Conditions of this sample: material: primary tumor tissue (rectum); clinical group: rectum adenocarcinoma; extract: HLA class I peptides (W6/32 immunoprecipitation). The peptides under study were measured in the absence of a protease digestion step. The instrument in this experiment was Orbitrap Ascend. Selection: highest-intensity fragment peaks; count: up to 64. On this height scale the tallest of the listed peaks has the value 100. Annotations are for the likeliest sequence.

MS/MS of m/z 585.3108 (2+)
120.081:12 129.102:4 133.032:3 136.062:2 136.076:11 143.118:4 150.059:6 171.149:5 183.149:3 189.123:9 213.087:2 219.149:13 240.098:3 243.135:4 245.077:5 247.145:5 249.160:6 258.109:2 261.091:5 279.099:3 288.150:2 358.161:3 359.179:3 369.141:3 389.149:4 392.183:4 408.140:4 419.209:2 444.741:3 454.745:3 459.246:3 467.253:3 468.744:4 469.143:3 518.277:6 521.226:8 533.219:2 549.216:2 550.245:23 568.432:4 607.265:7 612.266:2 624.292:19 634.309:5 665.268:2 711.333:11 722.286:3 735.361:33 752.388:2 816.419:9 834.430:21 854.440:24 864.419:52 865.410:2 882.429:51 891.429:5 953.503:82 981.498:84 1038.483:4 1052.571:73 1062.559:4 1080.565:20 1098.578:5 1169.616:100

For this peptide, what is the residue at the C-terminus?
Alanine [A].

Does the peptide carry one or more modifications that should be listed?
None to report.

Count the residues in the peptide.
Number of residues: 10.

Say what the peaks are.
189.12: y2 +VA | 288.15: b2 +RM | 550.25: b4 +FD | 607.27: b5 +G | 735.36: b6 +K | 882.43: b7 +F | 981.50: b8 +V | 1080.57: b9 +V | 533.22: b4-NH3 | 359.18: b6-H2O^2 | 864.42: b7-H2O | 865.41: b7-NH3 | 1062.56: b9-H2O | 854.44: a7 | 953.50: a8 | 1052.57: a9 | 1169.62: p | 120.08: immonium F

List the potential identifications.
RMFDGKFVVA (99%)